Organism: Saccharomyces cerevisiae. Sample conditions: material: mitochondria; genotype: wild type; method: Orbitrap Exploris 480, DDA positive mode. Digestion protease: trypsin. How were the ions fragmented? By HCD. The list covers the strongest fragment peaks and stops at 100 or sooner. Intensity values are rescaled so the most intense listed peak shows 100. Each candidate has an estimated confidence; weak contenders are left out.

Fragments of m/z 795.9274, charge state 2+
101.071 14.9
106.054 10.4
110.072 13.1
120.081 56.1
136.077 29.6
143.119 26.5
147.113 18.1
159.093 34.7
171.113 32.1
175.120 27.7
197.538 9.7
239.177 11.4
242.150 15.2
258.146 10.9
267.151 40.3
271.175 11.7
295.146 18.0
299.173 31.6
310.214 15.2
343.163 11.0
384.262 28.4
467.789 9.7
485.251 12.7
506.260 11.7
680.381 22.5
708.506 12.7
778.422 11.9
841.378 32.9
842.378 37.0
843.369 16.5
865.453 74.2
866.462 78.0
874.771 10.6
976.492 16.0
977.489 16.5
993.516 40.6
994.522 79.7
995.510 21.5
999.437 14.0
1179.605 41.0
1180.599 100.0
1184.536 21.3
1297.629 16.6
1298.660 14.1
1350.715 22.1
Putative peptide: GLAGLWQGQSGTFIR (firm, 99%)
Modifications: none | Molecular formula: C72H111N21O20 | Error: +5.5 ppm | Explained intensity: 46% | Bonds covered: 8 of 14 | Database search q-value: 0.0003 | Species: Saccharomyces cerevisiae | Precursor neutral mass: 1589.840 Da | Residues whose order the peaks leave open: G1-L2, G8-Q9, S10-I14
Fragment annotation:
ion	m/z
Q immonium	101.07
F immonium	120.08
a2	143.12
W immonium	159.09
b2	171.11
y1	175.12
b3	242.15
y2-NH3	271.18
b4	299.17
int GLWQ	485.25
y6	680.38
y8	865.45
y8 isotope	866.46
y9-NH3	976.49
y9-NH3 isotope	977.49
y9	993.52
y10	1179.61